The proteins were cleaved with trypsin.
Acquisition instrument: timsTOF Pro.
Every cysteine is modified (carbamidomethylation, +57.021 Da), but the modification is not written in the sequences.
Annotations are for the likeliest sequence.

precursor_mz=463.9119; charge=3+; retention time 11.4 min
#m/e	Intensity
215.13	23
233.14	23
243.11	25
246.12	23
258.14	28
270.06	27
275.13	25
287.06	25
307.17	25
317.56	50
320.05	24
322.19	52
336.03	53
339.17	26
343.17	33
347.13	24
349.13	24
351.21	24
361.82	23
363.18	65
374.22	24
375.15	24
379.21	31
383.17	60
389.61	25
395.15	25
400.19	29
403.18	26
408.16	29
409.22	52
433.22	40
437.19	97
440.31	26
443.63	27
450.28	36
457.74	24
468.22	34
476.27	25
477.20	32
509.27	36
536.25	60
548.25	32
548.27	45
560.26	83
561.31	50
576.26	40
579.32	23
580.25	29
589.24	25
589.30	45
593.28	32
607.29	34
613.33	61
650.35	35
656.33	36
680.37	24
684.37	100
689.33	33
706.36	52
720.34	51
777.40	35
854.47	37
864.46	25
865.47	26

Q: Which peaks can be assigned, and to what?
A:
363.18 → y3+
476.27 → y4+
613.33 → y5+
307.17 → y5++
684.37 → y6+
854.47 → y8+
437.19 → b4+
536.25 → b5+
593.28 → b6+
706.36 → b7+
777.40 → b8+
457.74 → b9++
258.14 → y2-H2O+
576.26 → b6-NH3+
689.33 → b7-NH3+
322.19 → LAH internal
379.21 → GLAH internal

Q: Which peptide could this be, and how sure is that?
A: GHNQVGLAHLSEK
Chance of being right: 99%

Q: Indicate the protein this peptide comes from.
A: LOW QUALITY PROTEIN: nothepsin (nots, A0A9Q9W8V2, Cyprinus carpio), residues 401 to 413; number of other genes with the same peptide: 3.